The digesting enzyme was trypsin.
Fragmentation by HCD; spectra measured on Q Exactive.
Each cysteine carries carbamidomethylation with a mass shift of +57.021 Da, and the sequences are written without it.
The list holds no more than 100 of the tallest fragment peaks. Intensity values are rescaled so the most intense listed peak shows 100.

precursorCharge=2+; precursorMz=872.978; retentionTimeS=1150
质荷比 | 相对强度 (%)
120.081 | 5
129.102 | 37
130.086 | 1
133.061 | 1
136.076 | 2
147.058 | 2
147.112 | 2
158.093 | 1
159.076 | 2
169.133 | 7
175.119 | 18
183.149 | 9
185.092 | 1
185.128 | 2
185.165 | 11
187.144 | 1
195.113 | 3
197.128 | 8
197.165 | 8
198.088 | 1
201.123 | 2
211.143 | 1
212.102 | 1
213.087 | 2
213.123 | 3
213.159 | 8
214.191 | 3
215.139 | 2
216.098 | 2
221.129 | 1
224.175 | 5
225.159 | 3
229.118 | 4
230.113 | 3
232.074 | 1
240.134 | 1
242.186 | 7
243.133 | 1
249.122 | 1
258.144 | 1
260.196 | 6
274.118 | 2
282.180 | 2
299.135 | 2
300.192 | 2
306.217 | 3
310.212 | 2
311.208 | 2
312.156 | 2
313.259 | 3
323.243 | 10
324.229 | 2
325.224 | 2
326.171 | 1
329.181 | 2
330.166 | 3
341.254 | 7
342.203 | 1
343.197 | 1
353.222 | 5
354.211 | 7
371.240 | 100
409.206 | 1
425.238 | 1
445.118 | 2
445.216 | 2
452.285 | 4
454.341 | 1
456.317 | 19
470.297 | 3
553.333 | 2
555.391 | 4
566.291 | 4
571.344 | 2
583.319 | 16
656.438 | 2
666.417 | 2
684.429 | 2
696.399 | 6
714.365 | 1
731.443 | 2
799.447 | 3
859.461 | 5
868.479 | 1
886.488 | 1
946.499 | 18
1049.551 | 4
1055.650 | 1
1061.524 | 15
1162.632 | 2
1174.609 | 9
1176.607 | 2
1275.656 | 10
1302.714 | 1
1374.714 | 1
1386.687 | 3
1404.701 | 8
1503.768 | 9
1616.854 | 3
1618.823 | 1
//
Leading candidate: KLVETLDSYIPDPVR (0.99)
Modifications: none
Chemical formula: C79H129N19O25
Bond coverage: 12 of 14
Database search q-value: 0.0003
Stretches of unproven order: P11-D12, P13-V14
Fragment assignments:
y1 175.119
y3 371.240
y5 583.319
y6 696.399
y7 859.461
y8 946.499
y9 1061.524
y10 1174.609
y11 1275.656
y12 1404.701
y13 1503.768
y14 1616.854
b2 242.186
b3 341.254
b4 470.297
b5 571.344
b6 684.429
b8 886.488
b9 1049.551
b10 1162.632
b12 1374.714
y1-NH3 158.093
y3-NH3 354.211
y5-NH3 566.291
y12-H2O 1386.687
b2-H2O 224.175
b2-NH3 225.159
b3-H2O 323.243
b3-NH3 324.229
b4-H2O 452.285
b5-H2O 553.333
b6-H2O 666.417
b8-H2O 868.479
a2 214.191
a3 313.259
a6 656.438
int. PV-CO 169.133
int. IP-CO 183.149
int. PD-CO 185.092
int. LV-CO 185.165
int. TL-CO 187.144
int. PV 197.128
int. VE-CO 201.123
int. IP 211.143
int. PD 213.087
int. LV 213.159
int. TL 215.139
int. VE 229.118
int. DPV 312.156
int. IPD 326.171
int. VET 330.166
int. LVE 342.203
int. PDPV 409.206
Imm-Y 136.076